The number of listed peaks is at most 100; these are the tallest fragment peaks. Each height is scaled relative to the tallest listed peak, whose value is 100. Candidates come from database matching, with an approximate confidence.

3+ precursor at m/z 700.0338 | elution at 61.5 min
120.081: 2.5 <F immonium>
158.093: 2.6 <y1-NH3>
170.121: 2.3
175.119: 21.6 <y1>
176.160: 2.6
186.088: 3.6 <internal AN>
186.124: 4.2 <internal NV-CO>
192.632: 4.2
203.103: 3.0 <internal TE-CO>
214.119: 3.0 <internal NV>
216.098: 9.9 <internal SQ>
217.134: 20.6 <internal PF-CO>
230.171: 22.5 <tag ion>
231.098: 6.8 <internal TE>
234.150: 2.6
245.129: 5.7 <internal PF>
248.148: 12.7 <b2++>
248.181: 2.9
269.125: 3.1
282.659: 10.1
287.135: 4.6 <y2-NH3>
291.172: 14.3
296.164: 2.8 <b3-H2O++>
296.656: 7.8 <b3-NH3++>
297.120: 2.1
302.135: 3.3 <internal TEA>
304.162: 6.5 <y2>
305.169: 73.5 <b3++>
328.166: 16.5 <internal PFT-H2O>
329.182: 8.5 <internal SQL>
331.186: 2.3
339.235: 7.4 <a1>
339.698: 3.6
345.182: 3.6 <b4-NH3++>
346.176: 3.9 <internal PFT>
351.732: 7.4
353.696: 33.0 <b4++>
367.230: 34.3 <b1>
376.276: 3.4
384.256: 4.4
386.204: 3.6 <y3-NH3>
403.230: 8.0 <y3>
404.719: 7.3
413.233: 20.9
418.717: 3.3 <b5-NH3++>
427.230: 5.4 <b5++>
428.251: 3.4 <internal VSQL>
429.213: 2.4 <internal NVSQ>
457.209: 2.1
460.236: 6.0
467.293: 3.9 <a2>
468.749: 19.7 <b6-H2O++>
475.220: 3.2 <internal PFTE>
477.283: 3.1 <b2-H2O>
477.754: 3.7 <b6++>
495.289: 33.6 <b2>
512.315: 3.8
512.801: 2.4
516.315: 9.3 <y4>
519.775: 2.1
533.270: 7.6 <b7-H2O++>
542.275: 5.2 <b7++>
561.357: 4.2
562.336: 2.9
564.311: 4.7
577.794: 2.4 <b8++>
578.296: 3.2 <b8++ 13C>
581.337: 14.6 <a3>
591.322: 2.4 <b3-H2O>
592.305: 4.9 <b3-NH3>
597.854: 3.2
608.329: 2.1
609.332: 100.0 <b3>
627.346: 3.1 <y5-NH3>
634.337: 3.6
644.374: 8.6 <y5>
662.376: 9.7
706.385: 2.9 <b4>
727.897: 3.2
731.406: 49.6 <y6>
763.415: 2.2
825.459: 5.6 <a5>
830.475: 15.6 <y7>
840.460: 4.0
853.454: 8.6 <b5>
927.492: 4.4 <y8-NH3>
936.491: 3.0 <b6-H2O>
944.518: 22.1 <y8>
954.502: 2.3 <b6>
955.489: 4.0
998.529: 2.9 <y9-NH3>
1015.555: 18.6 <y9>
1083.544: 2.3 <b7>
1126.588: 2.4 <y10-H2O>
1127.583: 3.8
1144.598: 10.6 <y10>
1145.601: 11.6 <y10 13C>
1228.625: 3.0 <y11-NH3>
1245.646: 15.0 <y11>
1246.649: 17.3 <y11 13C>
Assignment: [TMT6plex]-HQNPFTEANVSQLVER (99%)
Formula: C88[13C]4H145N26[15N]O29 | Calculated monoisotopic mass: 2097.0806 Da | Bond coverage: 15 of 15 | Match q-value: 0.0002 | Neutral mass: 2097.080 Da

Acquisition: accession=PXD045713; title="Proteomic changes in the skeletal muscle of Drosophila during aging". The sample was sourced from Drosophila melanogaster. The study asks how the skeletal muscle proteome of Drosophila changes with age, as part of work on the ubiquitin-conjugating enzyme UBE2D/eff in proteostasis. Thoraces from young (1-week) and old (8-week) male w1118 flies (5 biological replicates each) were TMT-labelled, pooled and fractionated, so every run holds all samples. Protease used: trypsin. Spectra were acquired by HCD fragmentation; the instrument was Orbitrap Fusion.